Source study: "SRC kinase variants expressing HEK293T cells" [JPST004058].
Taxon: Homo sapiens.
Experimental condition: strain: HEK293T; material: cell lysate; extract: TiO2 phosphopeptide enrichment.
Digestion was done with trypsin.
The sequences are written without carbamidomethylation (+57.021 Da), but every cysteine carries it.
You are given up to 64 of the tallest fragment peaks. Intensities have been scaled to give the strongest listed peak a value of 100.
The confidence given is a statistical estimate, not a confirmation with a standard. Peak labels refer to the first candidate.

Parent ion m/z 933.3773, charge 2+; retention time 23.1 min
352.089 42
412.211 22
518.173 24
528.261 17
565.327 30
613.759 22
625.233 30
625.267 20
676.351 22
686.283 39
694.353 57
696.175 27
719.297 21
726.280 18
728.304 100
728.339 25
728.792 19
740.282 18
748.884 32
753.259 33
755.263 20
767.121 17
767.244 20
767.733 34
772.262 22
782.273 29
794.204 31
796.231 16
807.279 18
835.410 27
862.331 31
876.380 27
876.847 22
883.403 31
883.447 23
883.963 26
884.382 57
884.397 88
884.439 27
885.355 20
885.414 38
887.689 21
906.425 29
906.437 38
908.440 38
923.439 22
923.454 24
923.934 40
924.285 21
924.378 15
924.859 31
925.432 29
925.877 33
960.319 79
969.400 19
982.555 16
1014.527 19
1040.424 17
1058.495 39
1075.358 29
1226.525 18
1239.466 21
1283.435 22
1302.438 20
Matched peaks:
625.233 → y5
960.319 → y8 +PGT[+79.9663]
1075.358 → y9 +D
694.353 → b6
906.437 → b8 +PD
862.331 → y8-H3PO4
1283.435 → y11-H2O
676.351 → b6-H2O
884.382 → p-H3PO4++
924.378 → p-H2O++
924.859 → p-NH3++
Rank 1: HVQSLEPDPGT[+79.9663]PGS[+79.9663]ER [highly likely]
PTMs: phosphorylation on T11 and phosphorylation on S14
Elemental formula: C71H114N22O33P2
Monoisotopic mass: 1864.7394 Da
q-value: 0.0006
Taxon: Homo sapiens
Order not shown by the fragments: H1-E6, P9-T11, P12-R16